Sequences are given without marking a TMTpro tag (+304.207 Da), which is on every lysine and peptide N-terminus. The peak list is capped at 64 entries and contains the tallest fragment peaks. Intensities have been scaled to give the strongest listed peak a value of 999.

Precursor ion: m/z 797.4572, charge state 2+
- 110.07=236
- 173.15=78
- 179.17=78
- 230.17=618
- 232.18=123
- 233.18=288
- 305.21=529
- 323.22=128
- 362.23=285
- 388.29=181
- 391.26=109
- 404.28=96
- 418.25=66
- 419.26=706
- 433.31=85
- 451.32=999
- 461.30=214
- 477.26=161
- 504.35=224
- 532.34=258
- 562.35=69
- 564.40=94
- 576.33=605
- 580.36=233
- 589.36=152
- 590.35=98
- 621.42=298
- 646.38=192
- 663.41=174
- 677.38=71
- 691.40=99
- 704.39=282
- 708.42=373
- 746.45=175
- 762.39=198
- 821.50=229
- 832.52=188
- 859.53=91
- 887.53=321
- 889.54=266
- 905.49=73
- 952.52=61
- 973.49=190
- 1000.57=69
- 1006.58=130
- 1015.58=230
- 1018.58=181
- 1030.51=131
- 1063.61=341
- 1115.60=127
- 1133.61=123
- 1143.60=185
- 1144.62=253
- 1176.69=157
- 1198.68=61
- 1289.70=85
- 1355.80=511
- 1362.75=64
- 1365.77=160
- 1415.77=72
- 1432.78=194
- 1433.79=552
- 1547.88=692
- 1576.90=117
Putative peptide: GVDEGPNGLK
Estimated confidence: very high, 99%
Modifications: only the fixed ones
Explained intensity: 33%
Bonds covered: 8 of 9
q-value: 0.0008
Protein match: Glycerol-3-phosphate dehydrogenase [NAD(+)], cytoplasmic (Gpd1, P13707)
Assignments: 305.21 intact tag, 362.23 b1, 433.31 a2, 451.32 y1, 461.30 b2, 564.40 y2, 576.33 b3, 621.42 y3, 762.39 b5, 832.52 y5, 889.54 y6, 973.49 b7, 1000.57 y7-H2O, 1018.58 y7, 1030.51 b8, 1115.60 y8-H2O, 1133.61 y8, 1143.60 b9

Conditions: Source organism: Mus musculus. The sample: strain: C57BL/6J; genotype: wild type; mixed in run: ages 6, 15, 24 and 30 months. Digested with trypsin. Tandem mass spectra were obtained on Orbitrap Fusion Lumos.